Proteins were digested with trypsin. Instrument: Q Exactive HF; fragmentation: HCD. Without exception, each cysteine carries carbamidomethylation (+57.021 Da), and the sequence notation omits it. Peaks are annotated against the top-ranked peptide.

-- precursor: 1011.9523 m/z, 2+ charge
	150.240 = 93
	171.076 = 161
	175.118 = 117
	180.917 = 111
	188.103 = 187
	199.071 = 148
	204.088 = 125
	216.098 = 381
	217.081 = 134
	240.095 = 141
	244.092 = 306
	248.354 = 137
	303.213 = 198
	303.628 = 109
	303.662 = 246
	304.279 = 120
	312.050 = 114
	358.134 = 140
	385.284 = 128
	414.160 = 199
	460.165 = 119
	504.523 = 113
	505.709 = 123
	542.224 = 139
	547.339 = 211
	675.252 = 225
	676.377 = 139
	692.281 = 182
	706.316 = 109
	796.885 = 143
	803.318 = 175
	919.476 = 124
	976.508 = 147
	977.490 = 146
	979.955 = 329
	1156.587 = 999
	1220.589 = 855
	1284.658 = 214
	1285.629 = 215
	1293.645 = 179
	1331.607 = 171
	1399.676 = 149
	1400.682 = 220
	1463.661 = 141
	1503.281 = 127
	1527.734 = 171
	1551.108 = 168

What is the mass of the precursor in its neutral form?
Mass (neutral) 2021.890 Da, computed as (m/z − 1.00728) × 2.

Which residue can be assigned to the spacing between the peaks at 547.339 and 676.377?
A gap of 129.038 fits glutamate (E), residue mass 129.043.

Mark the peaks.
a2	188.103
b2-NH3	199.071
b2	216.098
y2	303.213
b4-H2O	414.160
int(SEQD)	460.165
b5-H2O	542.224
y4	547.339
b6	675.252
y5	676.377
b7	803.318
y7	919.476
y8	976.508
precursor-CH4SO 2+	979.955
y10-CH4SO	1156.587
y10	1220.589
y11-NH3	1331.607
y12-CH4SO	1399.676
y12-CH4SO M+1	1400.682
y12	1463.661
y13-CH4SO	1527.734

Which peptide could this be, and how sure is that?
NTSEQDQPM[Oxidation]GGWEMIRK (prob. 99%)

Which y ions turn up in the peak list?
y2, y4, y5, y7, y8, y10 and y12.

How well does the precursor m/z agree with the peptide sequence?
The computed m/z is 1011.9540; the error is therefore -1.7 ppm.